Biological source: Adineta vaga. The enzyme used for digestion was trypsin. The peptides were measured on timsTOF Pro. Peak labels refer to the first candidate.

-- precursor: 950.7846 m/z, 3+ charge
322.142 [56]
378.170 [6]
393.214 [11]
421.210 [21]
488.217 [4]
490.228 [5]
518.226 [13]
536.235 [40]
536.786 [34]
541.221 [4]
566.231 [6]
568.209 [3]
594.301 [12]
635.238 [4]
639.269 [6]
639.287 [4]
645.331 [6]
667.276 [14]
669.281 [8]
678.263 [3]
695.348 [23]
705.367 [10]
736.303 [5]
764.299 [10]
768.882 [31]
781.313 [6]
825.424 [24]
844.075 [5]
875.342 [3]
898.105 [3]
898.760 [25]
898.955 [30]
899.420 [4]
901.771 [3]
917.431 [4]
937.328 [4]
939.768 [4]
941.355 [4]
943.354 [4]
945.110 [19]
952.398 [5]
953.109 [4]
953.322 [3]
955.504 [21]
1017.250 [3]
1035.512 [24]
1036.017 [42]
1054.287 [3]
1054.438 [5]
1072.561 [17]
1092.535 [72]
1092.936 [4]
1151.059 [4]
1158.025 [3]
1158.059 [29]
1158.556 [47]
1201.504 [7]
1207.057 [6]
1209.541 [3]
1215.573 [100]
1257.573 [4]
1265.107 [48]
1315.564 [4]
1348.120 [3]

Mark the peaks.
705.367 y6, 1072.561 y9 +PNR, 536.786 y9^2+, 594.301 y10^2+ +D, 695.348 y12^2+ +TT, 768.882 y13^2+ +F, 825.424 y14^2+ +L, 898.955 y15^2+ +F, 955.504 y16^2+ +L, 1035.512 y17^2+ +C[Carbamidomethyl], 1092.535 y18^2+ +N, 1158.059 y19^2+ +M, 1215.573 y20^2+ +D, 1265.107 y21^2+ +V, 322.142 b3 +TGY, 421.210 b4 +V, 536.235 b5 +D, 667.276 b6 +M, 781.313 b7 +N, 941.355 b8 +C[Carbamidomethyl], 1054.438 b9 +L, 1201.504 b10 +F, 1207.057 y20-NH3^2+, 518.226 b5-H2O, 764.299 b7-NH3, 393.214 a4, 945.110 prec-NH3^3+, 1036.017 y17^2+ M+1, 1158.556 y19^2+ M+1

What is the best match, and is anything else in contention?
TGYVDMNC[Carbamidomethyl]LFLFTTDPNRPQTFGR - confident

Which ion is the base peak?
At m/z 1215.573 the ion is y20^2+, which denotes the last 20 residues (DMNCLFLFTTDPNRPQTFGR), charge 2+.

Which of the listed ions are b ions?
b3, b4, b5, b6, b7, b8, b9 and b10.

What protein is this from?
Nucleoporin Nup133/Nup155-like C-terminal domain-containing protein (EDS130_LOCUS1150, A0A813N1D0, Adineta ricciae), residues 447 to 470 (other genes whose proteins hold it: 8).

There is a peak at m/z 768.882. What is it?
m/z 768.882: y13^2+, the last 13 residues (FTTDPNRPQTFGR), charge 2+.